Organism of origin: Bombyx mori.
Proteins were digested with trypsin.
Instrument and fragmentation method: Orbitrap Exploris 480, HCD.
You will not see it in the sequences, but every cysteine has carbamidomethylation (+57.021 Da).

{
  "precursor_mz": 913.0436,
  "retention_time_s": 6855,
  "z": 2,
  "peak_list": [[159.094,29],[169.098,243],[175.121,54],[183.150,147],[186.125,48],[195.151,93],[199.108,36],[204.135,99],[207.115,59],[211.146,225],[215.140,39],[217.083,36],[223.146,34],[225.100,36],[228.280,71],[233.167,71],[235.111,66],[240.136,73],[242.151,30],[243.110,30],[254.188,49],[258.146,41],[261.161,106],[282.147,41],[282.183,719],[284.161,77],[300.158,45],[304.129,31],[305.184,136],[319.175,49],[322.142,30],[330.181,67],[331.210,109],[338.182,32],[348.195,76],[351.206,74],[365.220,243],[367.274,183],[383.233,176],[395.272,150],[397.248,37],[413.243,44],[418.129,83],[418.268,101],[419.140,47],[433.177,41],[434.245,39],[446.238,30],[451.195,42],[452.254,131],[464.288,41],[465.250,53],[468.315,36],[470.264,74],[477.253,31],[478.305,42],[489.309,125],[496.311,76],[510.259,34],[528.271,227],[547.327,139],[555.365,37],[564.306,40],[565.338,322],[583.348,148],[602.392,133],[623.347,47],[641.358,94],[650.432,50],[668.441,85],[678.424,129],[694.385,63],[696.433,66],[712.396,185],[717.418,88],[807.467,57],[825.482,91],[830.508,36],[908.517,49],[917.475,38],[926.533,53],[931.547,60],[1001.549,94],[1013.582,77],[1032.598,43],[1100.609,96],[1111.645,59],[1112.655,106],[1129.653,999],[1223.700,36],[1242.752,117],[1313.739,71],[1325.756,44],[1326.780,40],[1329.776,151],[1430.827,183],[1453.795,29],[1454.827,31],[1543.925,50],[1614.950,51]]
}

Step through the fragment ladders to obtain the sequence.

The precursor appears at m/z 913.0436 with charge 2+; its neutral mass is 1824.073 Da.

For the y series, read from the C-terminus and start from water plus a proton (19.018):
y2 204.135: +185.117 = a mass that would fit G + K
y3 305.184: +101.049 = T
y4 418.268: +113.084 = L/I
y5 489.309: +71.041 = A
y6 602.392: +113.083 = L/I
y7 717.418: +115.026 = D
y8 830.508: +113.090 = L/I
y9 931.547: +101.039 = T
y10 1032.598: +101.051 = T
y11 1129.653: +97.055 = P
y12 1242.752: +113.099 = L/I
y13 1329.776: +87.024 = S
y14 1430.827: +101.051 = T
y15 1543.925: +113.098 = L/I
y16 1614.950: +71.025 = A
Final y -> MH+: 210.13 = a mass that would fit L/I + P

Starting from a proton (1.007), the b series reads from the N-terminus:
b2 211.146: +210.139 = a mass that would fit L/I + P
b3 282.183: +71.037 = A
b4 395.272: +113.089 = L/I
b5 496.311: +101.039 = T
b6 583.348: +87.037 = S
b7 696.433: +113.085 = L/I
b? 1223.700: +527.267 = an unresolved gap

Putting the steps together: [210.139]ALTSLPTTLDLALT[185.117]. This is not a full sequence. Mass does not tell L from I, so L stands for either.

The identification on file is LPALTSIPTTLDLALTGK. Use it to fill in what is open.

210.139 = LP (calculated 210.137)
185.117 = GK (calculated 185.116)
Calculated mass 1824.061 Da; observed 1824.073 Da.

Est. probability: 99%
Peak assignments:
* 1129.653 = y11
* 282.183 = b3
* 565.338 = y11++
* 169.098 = PA internal
* 528.271 = PTTLD internal
* 211.146 = b2
* 367.274 = a4
* 1430.827 = y14
* 383.233 = PALT internal
* 1329.776 = y13
* 395.272 = b4
* 583.348 = b6
* 183.150 = a2
* 305.184 = y3
* 602.392 = y6
* 678.424 = b7-H2O
* 489.309 = y5
* 1242.752 = y12
* 418.268 = y4
* 204.135 = y2
* 641.358 = PTTLDL internal
* 717.418 = y7
* 668.441 = a7
* 496.311 = b5
* 470.264 = PALTS internal
* 696.433 = b7
* 931.547 = y9
* 1111.645 = y11-H2O
* 1614.950 = y16
* 1543.925 = y15
* 254.188 = a3
* 186.125 = y2-H2O
* 300.158 = PTT internal
* 413.243 = IPTT internal
* 1032.598 = y10
* 478.305 = b5-H2O
* 282.147 = PTT-H2O internal
* 215.140 = LT internal
* 199.108 = PT internal
* 1223.700 = b12
* 830.508 = y8